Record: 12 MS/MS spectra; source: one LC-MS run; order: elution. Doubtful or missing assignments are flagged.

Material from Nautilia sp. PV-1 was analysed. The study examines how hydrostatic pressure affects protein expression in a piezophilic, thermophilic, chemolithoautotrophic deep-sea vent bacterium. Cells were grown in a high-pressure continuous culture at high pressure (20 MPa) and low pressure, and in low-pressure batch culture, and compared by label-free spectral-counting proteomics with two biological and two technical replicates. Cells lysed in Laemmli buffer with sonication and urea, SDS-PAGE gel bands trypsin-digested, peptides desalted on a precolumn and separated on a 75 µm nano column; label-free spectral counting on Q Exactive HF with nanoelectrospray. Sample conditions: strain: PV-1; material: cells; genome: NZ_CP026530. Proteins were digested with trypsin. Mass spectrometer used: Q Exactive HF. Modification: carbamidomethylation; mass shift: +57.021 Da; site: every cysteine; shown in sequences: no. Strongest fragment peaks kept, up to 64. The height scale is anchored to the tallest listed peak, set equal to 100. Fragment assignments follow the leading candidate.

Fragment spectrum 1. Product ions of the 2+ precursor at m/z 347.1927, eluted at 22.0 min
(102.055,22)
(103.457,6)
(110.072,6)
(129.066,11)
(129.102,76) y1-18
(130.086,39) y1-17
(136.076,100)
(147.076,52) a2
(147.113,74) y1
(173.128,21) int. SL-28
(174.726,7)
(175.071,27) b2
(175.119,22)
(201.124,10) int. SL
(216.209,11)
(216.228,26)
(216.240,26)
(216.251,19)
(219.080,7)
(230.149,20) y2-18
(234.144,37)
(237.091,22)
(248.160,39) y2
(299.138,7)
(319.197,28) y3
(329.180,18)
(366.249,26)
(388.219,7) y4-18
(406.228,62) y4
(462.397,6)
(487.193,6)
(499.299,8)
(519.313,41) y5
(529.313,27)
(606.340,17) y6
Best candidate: SSLSATK, 0.98

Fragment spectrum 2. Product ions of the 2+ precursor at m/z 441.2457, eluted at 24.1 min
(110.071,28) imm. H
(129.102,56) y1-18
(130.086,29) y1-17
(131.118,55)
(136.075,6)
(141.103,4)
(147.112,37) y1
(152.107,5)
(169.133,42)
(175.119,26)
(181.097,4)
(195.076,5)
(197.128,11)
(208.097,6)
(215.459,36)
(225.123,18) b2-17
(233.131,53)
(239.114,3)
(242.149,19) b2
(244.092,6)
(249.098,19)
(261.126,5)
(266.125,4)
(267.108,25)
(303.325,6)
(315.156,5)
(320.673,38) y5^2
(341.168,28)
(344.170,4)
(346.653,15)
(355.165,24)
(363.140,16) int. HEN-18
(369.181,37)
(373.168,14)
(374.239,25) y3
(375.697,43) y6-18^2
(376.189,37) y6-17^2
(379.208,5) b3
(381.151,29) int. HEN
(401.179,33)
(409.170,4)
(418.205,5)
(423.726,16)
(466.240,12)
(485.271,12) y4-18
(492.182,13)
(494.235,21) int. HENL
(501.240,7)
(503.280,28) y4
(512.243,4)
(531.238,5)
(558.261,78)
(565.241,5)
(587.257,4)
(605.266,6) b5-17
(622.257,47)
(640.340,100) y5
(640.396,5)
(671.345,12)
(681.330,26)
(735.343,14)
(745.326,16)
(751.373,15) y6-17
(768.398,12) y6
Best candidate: LQHENLK, 0.85
Apparently also in the isolation window: M[+15.9949]LGM[+15.9949]QDR, 2+, precursor 441.69. Ions: y1 at 175.119, b2 at 261.126, y3 at 418.205, y4 at 565.241, y5 at 622.257, y6 at 735.343

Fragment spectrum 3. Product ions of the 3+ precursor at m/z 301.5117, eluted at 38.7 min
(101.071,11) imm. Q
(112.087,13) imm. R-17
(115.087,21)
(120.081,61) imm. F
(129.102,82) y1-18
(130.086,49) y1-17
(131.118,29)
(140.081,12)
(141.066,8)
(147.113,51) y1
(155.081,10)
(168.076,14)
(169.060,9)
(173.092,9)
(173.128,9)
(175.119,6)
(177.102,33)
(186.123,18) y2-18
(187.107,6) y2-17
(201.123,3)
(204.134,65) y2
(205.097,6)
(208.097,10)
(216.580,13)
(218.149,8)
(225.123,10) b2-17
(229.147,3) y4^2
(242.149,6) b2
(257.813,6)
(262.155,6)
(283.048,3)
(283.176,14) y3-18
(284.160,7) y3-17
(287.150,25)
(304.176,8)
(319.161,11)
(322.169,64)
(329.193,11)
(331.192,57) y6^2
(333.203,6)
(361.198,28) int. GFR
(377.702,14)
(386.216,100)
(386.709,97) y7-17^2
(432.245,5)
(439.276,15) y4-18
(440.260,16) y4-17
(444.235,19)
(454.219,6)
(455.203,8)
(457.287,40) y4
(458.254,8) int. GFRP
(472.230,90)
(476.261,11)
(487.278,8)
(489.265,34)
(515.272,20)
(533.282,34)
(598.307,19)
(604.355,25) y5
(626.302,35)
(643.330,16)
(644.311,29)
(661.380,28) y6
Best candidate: IQGFRPGK, 0.90

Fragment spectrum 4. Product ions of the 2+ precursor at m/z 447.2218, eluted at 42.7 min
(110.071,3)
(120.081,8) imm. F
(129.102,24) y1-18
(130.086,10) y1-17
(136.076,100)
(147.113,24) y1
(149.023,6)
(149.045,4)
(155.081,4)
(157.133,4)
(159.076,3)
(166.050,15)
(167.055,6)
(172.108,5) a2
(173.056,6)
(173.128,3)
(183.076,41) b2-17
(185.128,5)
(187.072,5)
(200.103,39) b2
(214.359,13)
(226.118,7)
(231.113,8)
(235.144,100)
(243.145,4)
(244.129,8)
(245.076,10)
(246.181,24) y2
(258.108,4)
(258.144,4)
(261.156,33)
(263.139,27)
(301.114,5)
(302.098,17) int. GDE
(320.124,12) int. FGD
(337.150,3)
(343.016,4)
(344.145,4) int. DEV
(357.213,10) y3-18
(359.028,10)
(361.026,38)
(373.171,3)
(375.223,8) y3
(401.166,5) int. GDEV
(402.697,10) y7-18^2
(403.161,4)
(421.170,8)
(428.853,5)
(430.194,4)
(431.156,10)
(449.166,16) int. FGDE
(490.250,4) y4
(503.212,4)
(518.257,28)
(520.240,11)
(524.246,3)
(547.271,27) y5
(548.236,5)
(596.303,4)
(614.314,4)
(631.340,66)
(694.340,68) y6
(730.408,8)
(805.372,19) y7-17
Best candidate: AQFGDEVK, 0.98

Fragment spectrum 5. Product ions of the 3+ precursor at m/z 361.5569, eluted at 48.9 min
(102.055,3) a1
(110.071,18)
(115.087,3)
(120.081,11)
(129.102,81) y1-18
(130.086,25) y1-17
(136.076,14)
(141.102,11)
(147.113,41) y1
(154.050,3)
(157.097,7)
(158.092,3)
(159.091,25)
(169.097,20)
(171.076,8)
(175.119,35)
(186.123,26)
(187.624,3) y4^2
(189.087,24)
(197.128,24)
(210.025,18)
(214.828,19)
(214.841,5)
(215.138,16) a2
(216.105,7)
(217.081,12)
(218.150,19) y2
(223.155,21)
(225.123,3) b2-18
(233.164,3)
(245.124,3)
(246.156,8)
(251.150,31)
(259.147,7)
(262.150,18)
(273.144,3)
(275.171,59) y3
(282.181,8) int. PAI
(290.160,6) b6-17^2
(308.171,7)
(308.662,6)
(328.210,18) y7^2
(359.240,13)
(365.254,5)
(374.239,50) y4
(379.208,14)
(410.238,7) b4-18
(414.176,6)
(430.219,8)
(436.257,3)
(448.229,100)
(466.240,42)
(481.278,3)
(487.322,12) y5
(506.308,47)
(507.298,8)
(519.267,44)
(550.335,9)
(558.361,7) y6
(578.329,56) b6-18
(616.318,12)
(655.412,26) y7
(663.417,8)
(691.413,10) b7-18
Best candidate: ELGKPAIVGAK, 0.99
Apparently also in the isolation window: HLGASPAWSR, 3+, precursor 361.19. Ions: y1 at 175.119, b2 at 251.150, y2 at 262.150, b3 at 308.171, b4 at 379.208, y3 at 448.229, b5 at 466.240, y4 at 519.267, y5 at 616.318

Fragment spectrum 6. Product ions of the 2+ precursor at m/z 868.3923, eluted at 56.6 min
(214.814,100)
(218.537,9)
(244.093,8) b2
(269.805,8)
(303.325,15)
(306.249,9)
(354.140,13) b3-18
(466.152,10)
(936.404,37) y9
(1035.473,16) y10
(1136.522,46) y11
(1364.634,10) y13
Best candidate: NEQEVTVSCAEGEVGK, 0.90

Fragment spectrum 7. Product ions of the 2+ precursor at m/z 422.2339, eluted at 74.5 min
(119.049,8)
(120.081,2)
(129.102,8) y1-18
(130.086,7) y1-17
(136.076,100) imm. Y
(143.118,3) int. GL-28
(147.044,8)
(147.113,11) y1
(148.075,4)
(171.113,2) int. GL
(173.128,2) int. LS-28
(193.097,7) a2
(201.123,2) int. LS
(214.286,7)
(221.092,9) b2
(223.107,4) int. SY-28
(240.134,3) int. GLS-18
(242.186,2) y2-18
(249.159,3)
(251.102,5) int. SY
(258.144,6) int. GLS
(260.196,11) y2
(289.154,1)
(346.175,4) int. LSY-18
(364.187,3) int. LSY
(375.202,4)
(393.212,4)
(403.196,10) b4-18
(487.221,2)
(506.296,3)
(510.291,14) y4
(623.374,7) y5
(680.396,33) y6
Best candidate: YGLSYIK, 0.90

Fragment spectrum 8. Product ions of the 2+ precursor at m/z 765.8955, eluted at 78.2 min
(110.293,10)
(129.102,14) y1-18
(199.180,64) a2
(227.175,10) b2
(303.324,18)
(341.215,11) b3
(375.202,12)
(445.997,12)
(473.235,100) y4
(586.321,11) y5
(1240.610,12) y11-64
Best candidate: LINENTM[+15.9949]ILPNDK, 0.90

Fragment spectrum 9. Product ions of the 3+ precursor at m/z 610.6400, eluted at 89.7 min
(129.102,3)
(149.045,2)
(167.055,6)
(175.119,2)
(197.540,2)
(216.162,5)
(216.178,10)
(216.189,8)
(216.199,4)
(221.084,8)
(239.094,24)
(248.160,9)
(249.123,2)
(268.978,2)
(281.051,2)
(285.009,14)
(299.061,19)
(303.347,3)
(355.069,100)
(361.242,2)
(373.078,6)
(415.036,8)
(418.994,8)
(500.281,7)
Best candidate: not identified

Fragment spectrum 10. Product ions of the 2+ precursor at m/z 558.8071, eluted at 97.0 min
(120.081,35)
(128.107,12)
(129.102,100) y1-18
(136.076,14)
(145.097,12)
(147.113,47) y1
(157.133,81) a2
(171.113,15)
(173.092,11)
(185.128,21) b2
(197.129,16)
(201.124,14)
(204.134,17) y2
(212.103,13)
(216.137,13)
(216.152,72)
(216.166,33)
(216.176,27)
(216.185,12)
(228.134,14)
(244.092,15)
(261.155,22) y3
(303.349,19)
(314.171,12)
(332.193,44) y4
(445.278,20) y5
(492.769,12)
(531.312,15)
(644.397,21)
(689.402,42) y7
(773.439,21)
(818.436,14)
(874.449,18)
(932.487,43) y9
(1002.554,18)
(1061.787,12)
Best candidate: ALNEMLLAGGK, 0.99

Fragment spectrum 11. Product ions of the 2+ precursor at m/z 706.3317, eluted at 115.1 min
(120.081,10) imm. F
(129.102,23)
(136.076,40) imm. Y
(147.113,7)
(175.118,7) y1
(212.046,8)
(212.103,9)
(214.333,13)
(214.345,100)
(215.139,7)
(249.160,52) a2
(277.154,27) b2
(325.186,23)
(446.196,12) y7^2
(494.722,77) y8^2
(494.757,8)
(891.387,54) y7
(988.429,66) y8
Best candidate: LYFPPMTEEER, 0.85

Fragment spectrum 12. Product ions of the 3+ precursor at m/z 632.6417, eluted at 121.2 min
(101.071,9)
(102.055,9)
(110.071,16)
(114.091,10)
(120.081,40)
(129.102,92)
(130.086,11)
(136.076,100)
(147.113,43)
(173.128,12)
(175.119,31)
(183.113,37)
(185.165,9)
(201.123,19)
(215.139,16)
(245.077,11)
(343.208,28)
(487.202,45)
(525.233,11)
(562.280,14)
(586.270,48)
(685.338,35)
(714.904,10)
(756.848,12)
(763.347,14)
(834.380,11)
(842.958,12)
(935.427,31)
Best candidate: unknown